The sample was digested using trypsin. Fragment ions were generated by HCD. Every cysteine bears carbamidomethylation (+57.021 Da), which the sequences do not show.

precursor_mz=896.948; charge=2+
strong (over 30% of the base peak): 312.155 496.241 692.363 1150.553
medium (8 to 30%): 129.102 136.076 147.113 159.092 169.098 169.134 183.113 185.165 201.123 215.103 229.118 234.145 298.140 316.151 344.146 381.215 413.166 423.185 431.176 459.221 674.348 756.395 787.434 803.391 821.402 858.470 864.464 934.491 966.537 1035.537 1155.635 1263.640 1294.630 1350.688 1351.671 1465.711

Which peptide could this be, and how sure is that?
VDLDSLDTLEPVDFSK
Confidence in the match: confident

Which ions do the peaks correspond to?
692.363,y6
1150.553,y10
312.155,PVD internal
496.241,y4
215.103,b2
229.118,DL internal
201.123,SL internal
381.215,y3
821.402,y7
674.348,y6-H2O
147.113,y1
1035.537,y9
298.140,LDS-H2O internal
803.391,y7-H2O
431.176,DLDS internal
316.151,LDS internal
1263.640,y11
234.145,y2
934.491,y8
183.113,SL-H2O internal
129.102,y1-H2O
1350.688,y12
344.146,DLD internal
1465.711,y13